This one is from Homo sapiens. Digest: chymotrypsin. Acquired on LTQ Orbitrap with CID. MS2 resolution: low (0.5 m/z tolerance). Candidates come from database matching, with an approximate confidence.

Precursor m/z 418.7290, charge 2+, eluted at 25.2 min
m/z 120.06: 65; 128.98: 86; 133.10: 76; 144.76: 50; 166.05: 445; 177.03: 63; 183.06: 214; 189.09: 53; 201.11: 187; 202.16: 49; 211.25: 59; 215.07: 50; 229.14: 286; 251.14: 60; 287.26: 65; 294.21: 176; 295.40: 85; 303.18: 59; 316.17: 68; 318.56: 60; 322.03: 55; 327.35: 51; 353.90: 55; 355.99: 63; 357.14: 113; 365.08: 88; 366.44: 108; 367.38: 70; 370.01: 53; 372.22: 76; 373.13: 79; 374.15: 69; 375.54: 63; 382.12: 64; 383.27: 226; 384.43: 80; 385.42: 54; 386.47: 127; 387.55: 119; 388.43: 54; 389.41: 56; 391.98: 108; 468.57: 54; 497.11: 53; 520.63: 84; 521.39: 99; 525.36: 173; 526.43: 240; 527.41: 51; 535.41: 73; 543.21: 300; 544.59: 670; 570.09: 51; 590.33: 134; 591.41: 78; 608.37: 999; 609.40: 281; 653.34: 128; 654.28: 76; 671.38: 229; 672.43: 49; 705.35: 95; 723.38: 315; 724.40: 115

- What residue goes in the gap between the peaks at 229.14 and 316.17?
  Gap: 87.03 | Match: serine (S) | Residue mass: 87.03

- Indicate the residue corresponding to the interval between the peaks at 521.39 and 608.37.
  The residue mass of serine (S) is 87.03, which matches the gap of 86.98.

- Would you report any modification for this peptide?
  No, none to report.

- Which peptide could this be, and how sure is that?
  LDSNIKF
Est. probability: 99%

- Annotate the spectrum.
  120.06 immonium F, 166.05 y1, 201.11 a2, 229.14 b2, 294.21 y2, 316.17 b3, 521.39 y4, 525.36 b5-H2O, 543.21 b5, 590.33 y5-H2O, 608.37 y5, 609.40 y5 iso1, 653.34 b6-H2O, 671.38 b6, 672.43 b6 iso1, 705.35 y6-H2O, 723.38 y6, 724.40 y6 iso1

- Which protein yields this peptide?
  Apolipoprotein B-100 (APOB, P04114), residues 1431 to 1437.

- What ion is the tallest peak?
  What appears at m/z 608.37 is y5, namely the last 5 residues (SNIKF), charge 1+.

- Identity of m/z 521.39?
  m/z 521.39: y4, the last 4 residues (NIKF), charge 1+.